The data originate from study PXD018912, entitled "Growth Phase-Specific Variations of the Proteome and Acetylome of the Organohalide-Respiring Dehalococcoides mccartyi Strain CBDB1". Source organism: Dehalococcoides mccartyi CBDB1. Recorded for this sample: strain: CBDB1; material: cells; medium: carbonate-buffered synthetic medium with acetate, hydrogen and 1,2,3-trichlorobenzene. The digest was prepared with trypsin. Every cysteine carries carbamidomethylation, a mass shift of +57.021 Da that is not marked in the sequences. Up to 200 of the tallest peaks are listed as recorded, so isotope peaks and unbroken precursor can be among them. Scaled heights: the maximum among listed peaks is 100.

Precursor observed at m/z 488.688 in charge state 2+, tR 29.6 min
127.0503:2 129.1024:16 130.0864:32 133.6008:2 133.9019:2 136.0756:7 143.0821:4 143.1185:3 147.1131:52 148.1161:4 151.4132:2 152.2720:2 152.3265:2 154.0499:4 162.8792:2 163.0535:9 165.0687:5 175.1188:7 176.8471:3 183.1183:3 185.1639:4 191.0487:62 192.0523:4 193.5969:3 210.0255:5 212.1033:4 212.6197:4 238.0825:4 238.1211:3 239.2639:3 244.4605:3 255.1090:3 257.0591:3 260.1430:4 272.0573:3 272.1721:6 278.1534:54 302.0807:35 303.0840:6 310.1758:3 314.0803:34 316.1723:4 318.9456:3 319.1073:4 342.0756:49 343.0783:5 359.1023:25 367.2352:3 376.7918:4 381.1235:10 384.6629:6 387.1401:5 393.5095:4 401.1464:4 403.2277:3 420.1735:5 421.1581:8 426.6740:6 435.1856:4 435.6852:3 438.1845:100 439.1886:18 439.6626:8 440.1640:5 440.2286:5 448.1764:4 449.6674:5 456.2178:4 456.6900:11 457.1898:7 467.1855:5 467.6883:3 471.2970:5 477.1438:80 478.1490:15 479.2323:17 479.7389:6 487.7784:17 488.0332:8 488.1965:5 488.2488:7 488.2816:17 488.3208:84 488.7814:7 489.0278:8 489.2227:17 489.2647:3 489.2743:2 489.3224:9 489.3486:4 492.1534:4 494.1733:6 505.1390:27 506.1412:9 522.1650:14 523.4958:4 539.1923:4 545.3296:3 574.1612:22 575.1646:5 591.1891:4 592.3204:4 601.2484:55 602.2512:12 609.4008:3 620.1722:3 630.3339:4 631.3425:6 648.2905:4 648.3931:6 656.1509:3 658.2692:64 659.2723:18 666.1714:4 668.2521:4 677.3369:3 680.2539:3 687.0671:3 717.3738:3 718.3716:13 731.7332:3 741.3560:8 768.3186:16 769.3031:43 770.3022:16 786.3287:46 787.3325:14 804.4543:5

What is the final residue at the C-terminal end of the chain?
Residue: lysine (K).

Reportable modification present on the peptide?
Yes. The peptide carries the following: carbamylation on the N-terminus and oxidation on M1.

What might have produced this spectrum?
(+43.01)-M(+15.99)QGYCMK
ID confidence: good, 90%

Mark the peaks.
ion	m/z
y1	147.1131
y2	278.1534
y3	438.1845
y4	601.2484
y5	658.2692
y6	786.3287
b1	191.0487
b2	319.1073
b4	539.1923
y1-H2O	129.1024
y1-NH3	130.0864
y2-H2O	260.1430
y3-H2O	420.1735
y3-NH3	421.1581
y6-NH3	769.3031
b2-CH4SO	255.1090
b2-NH3	302.0807
b3-NH3	359.1023
b4-NH3	522.1650
a1	163.0535
precursor-CH4SO 2+	456.6900
internal GYC	381.1235
imm. Y	136.0756
y1 isotope	148.1161
b1 isotope	192.0523
b2-NH3 isotope	303.0840
y3 isotope	439.1886
precursor-CH4SO 2+ isotope	457.1898
y4 isotope	602.2512
y5 isotope	659.2723
y6-NH3 isotope	770.3022
y6 isotope	787.3325

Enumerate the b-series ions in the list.
b1, b2 and b4.

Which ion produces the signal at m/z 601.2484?
m/z 601.2484, ion y4, the last 4 residues (YCMK), charge 1+.